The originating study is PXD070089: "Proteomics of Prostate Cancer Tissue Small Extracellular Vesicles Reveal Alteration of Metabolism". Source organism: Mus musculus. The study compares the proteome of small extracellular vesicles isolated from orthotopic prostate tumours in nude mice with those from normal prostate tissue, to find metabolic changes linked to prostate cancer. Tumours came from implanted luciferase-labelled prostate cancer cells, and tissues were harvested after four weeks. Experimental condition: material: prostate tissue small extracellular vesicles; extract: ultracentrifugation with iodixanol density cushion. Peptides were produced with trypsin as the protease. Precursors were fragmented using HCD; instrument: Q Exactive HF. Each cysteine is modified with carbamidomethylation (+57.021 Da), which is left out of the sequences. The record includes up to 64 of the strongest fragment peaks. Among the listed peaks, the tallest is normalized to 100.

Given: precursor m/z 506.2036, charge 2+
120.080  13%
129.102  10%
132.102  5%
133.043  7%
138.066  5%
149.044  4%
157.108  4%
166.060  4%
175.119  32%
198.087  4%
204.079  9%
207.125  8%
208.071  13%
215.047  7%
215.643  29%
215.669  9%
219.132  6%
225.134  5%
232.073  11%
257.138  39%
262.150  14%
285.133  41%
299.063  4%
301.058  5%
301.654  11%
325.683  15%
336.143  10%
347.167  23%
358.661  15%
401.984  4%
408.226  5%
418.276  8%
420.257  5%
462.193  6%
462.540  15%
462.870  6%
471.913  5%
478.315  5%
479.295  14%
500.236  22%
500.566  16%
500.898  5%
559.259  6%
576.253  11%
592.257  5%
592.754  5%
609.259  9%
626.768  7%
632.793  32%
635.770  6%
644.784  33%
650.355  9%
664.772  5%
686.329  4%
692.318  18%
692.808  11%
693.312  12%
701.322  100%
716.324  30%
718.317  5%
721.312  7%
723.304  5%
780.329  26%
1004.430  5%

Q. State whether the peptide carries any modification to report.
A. Negative.

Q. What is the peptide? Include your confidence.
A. ACGNFDGDR, probability 0.99

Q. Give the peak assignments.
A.
immonium F 120.08
immonium C(cam) 133.04
y1-H2O 157.11
y1 175.12
a2 204.08
b2 232.07
y3 347.17
y4 462.19
y5 609.26
y6 723.30
y7 780.33

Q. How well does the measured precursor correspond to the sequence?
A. Referenced to the computed m/z of 506.2011, the error is +5.0 ppm.

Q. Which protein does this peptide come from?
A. Mucin-2 (Fcgbpl1, E9PVG8), residues 2547 to 2555.

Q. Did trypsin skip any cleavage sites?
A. No.

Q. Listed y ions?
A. y1, y3, y4, y5, y6 and y7.